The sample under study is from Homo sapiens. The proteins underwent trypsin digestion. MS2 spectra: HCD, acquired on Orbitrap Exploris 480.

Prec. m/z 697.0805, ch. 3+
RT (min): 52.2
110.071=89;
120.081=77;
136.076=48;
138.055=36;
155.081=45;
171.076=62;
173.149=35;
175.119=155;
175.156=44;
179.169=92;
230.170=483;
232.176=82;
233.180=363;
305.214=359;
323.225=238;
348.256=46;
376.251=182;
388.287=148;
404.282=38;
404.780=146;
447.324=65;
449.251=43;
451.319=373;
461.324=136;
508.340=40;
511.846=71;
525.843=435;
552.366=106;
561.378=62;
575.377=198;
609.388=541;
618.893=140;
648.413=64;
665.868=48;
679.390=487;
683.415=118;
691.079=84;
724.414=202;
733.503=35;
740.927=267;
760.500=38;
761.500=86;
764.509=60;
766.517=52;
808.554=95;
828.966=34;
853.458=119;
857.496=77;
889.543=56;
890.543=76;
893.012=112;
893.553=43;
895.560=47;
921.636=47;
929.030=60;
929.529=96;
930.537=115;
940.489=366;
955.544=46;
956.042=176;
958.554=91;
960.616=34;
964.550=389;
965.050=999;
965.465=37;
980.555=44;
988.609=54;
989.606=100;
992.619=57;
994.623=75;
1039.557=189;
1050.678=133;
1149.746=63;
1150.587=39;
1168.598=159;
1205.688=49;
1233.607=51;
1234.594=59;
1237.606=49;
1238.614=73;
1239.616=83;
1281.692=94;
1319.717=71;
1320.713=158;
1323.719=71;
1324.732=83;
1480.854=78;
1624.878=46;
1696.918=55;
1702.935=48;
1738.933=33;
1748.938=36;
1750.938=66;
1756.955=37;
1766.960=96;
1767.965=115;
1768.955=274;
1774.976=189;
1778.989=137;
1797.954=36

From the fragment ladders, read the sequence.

Neutral mass 2088.220 Da (precursor m/z 697.0805, 3+).

y ladder from the C-terminus, baseline water + proton = 19.018:
y1 451.319: +432.301 = K(+304.21)
y2 552.366: +101.047 = T
y3 609.388: +57.022 = G
y4 724.414: +115.026 = D
y5 853.458: +129.044 = E
y6 940.489: +87.031 = S
y7 1039.557: +99.068 = V
y8 1168.598: +129.041 = E
y9 1281.692: +113.094 = L/I
Last y -> MH+ (whole peptide): 807.53 = a gap that fits A + K(+304.21), after taking off the terminal +304.21 (order open)

b series read N-terminus first; origin at a proton (1.007):
b1 376.251: +375.244 = A with the terminal +304.21
b2 808.554: +432.303 = K(+304.21)
b3 921.636: +113.082 = L/I
b4 1050.678: +129.042 = E
b5 1149.746: +99.068 = V
b(n) 1480.854: +331.108 = a gap, left open
The gap from the last b ion to the whole peptide (MH+, less water) is 590.36, which corresponds to a gap, left open

Match: [TMTpro]-AK[TMTpro]IEVSEDGTK[TMTpro], calculated mass 2088.225 Da. The steps do not tell L from I, so the letters chosen there are not shown by the ladders.

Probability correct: 0.99
Fragment assignments:
- tag ion, 305.214
- a1+, 348.256
- b1+, 376.251
- b2++, 404.780
- y1+, 451.319
- b3++, 461.324
- b4++, 525.843
- y2+, 552.366
- b5++, 575.377
- y3+, 609.388
- b6++, 618.893
- b7++, 683.415
- prec-H2O+++, 691.079
- y4+, 724.414
- b8++, 740.927
- b2+, 808.554
- y5+, 853.458
- y10++, 857.496
- b3+, 921.636
- y6+, 940.489
- y7+, 1039.557
- b4+, 1050.678
- b5+, 1149.746
- y8-H2O+, 1150.587
- y8+, 1168.598
- y9+, 1281.692
- b8+, 1480.854